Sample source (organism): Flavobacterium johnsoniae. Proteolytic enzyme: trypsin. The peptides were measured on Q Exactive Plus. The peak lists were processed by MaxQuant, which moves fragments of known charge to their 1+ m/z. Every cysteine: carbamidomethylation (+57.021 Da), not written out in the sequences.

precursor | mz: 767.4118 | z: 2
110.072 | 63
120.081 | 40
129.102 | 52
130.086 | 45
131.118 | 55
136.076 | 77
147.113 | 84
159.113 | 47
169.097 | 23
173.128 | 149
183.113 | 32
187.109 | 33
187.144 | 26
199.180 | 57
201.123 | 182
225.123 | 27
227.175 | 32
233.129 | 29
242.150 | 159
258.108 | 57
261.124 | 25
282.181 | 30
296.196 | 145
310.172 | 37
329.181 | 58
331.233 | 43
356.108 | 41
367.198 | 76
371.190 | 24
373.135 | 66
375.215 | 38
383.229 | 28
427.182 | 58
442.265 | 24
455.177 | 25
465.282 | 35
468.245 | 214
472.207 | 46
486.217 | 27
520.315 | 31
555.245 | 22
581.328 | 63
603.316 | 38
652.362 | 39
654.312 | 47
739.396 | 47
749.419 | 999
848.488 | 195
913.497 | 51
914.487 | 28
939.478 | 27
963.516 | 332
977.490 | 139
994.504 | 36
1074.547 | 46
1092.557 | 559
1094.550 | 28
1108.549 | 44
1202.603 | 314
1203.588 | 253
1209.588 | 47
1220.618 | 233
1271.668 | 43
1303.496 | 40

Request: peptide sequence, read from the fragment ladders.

In neutral form, the 2+ precursor at m/z 767.4118 has a mass of 1532.809 Da.

y ladder (C-terminus first), start = water + proton (19.018):
y1 147.113: +128.095 = K
y2 310.172: +163.059 = Y
y3 367.198: +57.026 = G
y4 468.245: +101.047 = T
y5 581.328: +113.083 = L/I
y6 652.362: +71.034 = A
y7 749.419: +97.057 = P
y8 848.488: +99.069 = V
y9 963.516: +115.028 = D
y10 1092.557: +129.041 = E
y11 1220.618: +128.061 = Q
Last y ion to whole peptide (MH+): 313.20 = residues not identified by this step

Take a proton (1.007) as the start and read the b series from the N-terminus:
b2 201.123: +200.116 = possibly L/I + S, or T + V (order not shown)
b4 442.265: +241.142 = possibly L/I + Q (order not shown)

From b 201.123, y 1220.618 and the neutral mass: 113.08 = L/I

Sequence with mass gaps: (200.116 Da)LQEDVPALTGYK. Each L may be isoleucine.

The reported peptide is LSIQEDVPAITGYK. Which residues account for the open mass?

The gap of 200.116 is LS, calculated 200.116.
The whole peptide comes to 1532.809 Da, against 1532.809 measured.

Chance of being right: 99%
Interpreted peaks: 749.419: y(7) | 1092.557: y(10) | 963.516: y(9) | 1202.603: y(11)-H2O | 1203.588: y(11)-NH3 | 1220.618: y(11) | 468.245: y(4) | 848.488: y(8) | 201.123: b(2) | 242.150: internal-IQ | 173.128: a(2) | 296.196: b(3)-H2O | 147.113: y(1) | 136.076: imm. Y | 367.198: y(3) | 373.135: internal-QED | 581.328: y(5) | 329.181: internal-SIQ | 258.108: internal-QE | 129.102: y(1)-H2O | 1074.547: y(10)-H2O | 472.207: internal-QEDV | 130.086: y(1)-NH3 | 652.362: y(6) | 603.316: internal-PAITGY | 375.215: y(7) 2+ | 310.172: y(2) | 183.113: b(2)-H2O | 282.181: internal-PAI | 383.229: internal-PAIT | 486.217: internal-IQED | 442.265: b(4) | 371.190: internal-IQE | 169.097: internal-PA